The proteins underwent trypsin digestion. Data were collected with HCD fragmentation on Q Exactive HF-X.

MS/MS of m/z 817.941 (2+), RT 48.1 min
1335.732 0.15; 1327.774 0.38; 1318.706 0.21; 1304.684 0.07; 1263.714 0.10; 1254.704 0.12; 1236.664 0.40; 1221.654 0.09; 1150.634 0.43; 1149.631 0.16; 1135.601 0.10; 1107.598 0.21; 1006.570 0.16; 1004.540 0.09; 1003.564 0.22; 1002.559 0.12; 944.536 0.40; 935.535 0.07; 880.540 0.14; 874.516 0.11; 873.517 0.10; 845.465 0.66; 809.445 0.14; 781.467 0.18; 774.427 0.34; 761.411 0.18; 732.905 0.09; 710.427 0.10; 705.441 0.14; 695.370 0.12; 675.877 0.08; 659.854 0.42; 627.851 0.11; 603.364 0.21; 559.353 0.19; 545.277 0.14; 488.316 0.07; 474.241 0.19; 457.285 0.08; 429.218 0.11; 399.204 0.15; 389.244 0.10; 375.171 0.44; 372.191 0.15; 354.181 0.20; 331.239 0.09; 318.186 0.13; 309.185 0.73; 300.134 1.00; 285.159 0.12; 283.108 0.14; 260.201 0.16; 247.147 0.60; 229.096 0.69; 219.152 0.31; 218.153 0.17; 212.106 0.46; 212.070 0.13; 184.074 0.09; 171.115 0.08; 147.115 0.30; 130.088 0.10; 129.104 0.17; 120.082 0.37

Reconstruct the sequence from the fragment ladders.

The precursor at m/z 817.941, charge 2+, has a neutral mass of 1633.867 Da.

Reading from the C-terminal end, the y series starts at water plus a proton (19.018):
y1 147.115: +128.097 = K
y2 260.201: +113.086 = L/I
y3 389.244: +129.043 = E
y4 488.316: +99.072 = V
y5 559.353: +71.037 = A
y(n) 935.535: +376.182 = residues not identified by this step
y(n) 1006.570: +71.035 = A
y(n) 1236.664: +230.094 = a gap, perhaps E + T, or M + V
y(n) 1335.732: +99.068 = V
Difference between MH+ and the last y ion: 299.14 = residues not identified by this step

b-ion ladder, read starting at the N-terminus, from a single proton (1.007):
b2 229.096: +228.089 = a gap, perhaps M + P, or N + N
b3 300.134: +71.038 = A
b4 399.204: +99.070 = V

That gives [228.089]AV[230.094]A[376.182]AVELK; these steps do not settle the rest. Leu and Ile weigh the same, so both are written L.

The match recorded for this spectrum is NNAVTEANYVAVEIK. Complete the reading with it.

NN accounts for the 228.089 gap (calc. 228.086).
TE accounts for the 230.094 gap (calc. 230.090).
NYV accounts for the 376.182 gap (calc. 376.175).
The whole peptide comes to 1633.831 Da, against 1633.867 measured.

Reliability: 90%
Identified fragments: 129.104: y1-18, 130.088: y1-17, 147.115: y1, 212.070: b2-17, 229.096: b2, 260.201: y2, 283.108: b3-17, 300.134: b3, 389.244: y3, 399.204: b4, 488.316: y4, 559.353: y5, 659.854: y12-17^2, 695.370: y13-17^2, 935.535: y8, 1006.570: y9, 1236.664: y11, 1318.706: y12-17, 1335.732: y12
Likely also present: IGNSLFEADKVELAK (2+, m/z 817.45): 171.115: b2, 218.153: y2, 285.159: b3, 331.239: y3, 372.191: b4, 873.517: y8, 1002.559: y9, 1149.631: y10